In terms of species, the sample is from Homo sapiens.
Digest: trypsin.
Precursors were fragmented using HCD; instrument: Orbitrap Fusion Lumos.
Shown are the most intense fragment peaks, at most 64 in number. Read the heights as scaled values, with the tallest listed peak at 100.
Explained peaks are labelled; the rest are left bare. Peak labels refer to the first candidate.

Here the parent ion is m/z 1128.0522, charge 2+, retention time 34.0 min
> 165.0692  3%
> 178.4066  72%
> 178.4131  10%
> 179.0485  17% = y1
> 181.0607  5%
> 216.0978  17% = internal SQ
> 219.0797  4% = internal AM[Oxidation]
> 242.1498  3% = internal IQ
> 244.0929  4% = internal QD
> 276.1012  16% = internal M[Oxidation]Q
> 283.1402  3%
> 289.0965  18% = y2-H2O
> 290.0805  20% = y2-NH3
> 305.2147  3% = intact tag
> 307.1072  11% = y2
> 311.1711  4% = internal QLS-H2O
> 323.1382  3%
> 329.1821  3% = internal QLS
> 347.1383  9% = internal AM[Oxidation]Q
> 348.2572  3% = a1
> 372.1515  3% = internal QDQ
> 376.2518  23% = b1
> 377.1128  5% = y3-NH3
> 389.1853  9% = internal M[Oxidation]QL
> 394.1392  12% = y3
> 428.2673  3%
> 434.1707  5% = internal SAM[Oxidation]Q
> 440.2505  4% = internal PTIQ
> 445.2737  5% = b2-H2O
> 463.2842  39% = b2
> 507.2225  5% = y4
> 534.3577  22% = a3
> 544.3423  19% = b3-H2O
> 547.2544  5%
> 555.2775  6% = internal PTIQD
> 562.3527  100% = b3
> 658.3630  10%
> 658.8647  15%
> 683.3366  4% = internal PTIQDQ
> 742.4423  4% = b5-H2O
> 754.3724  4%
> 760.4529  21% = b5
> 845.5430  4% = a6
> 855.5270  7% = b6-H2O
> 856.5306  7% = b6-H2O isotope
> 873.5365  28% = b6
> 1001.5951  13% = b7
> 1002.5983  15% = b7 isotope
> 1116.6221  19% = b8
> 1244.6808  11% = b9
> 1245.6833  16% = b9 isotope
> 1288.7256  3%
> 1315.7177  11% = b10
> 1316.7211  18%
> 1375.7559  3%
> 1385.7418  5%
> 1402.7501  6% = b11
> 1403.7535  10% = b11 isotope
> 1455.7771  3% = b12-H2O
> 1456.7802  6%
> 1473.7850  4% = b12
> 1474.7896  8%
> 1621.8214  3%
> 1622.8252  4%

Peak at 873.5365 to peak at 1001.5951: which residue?
It works out to 128.0586, which fits glutamine (Q) (residue mass 128.0586).

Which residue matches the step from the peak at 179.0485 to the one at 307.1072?
A difference of 128.0587 is observed; it matches glutamine (Q), residue mass 128.0586.

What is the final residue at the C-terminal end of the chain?
Cysteine [C].

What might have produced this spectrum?
[TMTpro]-ASVPTIQDQASAM[Oxidation]QLSQC[Carbamidomethyl] (very high)